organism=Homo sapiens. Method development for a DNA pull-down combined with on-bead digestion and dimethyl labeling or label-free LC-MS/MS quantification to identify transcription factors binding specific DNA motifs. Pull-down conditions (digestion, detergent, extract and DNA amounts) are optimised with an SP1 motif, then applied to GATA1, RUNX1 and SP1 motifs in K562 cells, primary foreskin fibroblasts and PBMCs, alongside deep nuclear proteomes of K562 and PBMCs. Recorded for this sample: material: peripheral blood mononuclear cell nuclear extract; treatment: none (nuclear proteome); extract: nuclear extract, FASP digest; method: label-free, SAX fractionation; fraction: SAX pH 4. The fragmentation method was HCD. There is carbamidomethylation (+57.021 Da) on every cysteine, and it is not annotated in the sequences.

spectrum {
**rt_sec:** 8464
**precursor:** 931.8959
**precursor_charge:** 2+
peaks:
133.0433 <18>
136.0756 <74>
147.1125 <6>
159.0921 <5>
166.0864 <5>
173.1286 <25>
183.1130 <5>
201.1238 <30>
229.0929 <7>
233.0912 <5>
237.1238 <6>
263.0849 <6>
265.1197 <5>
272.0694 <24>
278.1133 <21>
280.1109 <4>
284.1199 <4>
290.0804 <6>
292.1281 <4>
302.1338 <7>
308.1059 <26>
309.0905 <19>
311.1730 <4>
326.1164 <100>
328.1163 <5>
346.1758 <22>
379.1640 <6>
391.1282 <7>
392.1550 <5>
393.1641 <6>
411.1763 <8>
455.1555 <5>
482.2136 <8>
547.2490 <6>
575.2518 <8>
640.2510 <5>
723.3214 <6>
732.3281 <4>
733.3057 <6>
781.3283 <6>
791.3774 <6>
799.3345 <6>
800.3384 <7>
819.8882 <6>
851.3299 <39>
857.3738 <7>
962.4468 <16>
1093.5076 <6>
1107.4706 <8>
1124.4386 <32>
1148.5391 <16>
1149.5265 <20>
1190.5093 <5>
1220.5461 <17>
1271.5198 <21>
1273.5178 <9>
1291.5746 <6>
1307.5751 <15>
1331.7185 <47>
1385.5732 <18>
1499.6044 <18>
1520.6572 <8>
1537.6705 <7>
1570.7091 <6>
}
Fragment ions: imm C(cam) at 133.04, imm Y at 136.08, imm W at 159.09, y1 at 166.09, a2 at 173.13, b2-H2O at 183.11, b2 at 201.12, int NN at 229.09, int TY-CO at 237.12, int TY at 265.12, int EC-H2O at 272.07, int YN at 278.11, int EC at 290.08, y2-H2O at 308.11, y2 at 326.12, b3-H2O at 346.18, int TYN at 379.16, int TEC at 391.13, int YNN at 392.16, int SWH-H2O at 393.16, int SWH at 411.18, y3 at 455.16, int SWHA at 482.21, b9++ at 575.25, y7 at 851.33, y9 at 1124.44, b9 at 1149.53, b10 at 1220.55, y10 at 1271.52, b11 at 1307.58, y11 at 1385.57, y12 at 1499.60, b13-NH3 at 1520.66, b13 at 1537.67
Interpretation: VTYNNFSWHASTECF
Conf.: 99%
Alternatives: none close
Modified residues: only the fixed ones | Explained intensity: 71% | Cleavages seen: 12 of 14 | From protein: Testin (TES, Q9UGI8) | Residues: 375-389 | Stretches of unproven order: V1-T2, S7-W8